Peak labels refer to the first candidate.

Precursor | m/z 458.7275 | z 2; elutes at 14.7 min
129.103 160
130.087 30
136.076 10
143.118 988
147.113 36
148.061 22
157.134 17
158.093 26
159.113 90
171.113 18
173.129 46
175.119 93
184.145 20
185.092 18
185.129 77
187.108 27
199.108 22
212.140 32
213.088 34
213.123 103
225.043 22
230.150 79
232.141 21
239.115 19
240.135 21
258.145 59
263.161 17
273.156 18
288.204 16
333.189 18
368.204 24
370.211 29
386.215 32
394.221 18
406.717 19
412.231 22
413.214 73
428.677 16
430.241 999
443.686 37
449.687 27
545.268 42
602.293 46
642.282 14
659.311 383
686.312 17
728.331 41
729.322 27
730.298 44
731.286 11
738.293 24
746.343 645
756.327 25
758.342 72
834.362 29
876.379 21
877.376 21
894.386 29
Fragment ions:
* 143.118 = a1
* 158.093 = y1-NH3
* 171.113 = b1
* 175.119 = y1
* 185.092 = int(DP-CO)
* 199.108 = int(PT)
* 213.088 = int(DP)
* 230.150 = a2
* 232.141 = y2
* 240.135 = b2-H2O
* 258.145 = b2
* 333.189 = y3
* 412.231 = y4-H2O
* 413.214 = y4-NH3
* 430.241 = y4
* 545.268 = y5
* 602.293 = y6
* 642.282 = y7-NH3
* 659.311 = y7
* 728.331 = y8-H2O
* 729.322 = y8-NH3
* 746.343 = y8
Match: (+57.02)-ISGGDPTGR
Reliability: probable, 85%
Close rivals: something else - unlikely, 15%
Mods: carbamidomethylation on the N-terminus | Monoisotopic mass: 915.4410 Da | Error: -0.6 ppm | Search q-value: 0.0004 | Protein: Cadherin-2 (CDH2, P19022) | Organism: Homo sapiens | Residues whose order the peaks leave open: none

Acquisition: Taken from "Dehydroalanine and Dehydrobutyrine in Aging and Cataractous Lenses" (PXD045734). This one is from Homo sapiens. Digestion was done with trypsin. The spectra come from Q Exactive, and fragmentation was by HCD.